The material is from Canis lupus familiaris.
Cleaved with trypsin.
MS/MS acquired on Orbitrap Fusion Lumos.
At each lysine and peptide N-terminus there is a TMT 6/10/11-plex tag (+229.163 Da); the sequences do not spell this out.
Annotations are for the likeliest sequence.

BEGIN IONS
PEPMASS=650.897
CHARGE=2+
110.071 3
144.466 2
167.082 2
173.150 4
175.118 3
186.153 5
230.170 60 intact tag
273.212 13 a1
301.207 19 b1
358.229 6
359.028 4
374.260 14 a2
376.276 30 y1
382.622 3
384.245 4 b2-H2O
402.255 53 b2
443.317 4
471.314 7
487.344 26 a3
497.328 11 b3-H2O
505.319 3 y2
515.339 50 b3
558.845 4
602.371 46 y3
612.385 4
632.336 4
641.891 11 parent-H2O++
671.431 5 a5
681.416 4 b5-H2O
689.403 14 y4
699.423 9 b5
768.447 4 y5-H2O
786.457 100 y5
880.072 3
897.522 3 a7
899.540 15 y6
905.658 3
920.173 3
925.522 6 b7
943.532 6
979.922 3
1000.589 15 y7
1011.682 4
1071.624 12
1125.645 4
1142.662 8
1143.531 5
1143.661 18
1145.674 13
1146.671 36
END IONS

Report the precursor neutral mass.
Neutral mass = 2 × (m/z − 1.00728) = 1299.779 Da.

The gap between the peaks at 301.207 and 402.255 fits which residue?
The separation is 101.048, consistent with threonine (T) at residue mass 101.048.

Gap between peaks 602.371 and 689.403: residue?
The observed gap, 87.032, agrees with the residue mass of serine (S), 87.032.

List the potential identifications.
  ATLPSPEK, almost certain, 99%

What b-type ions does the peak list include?
b1, b2, b3, b5 and b7.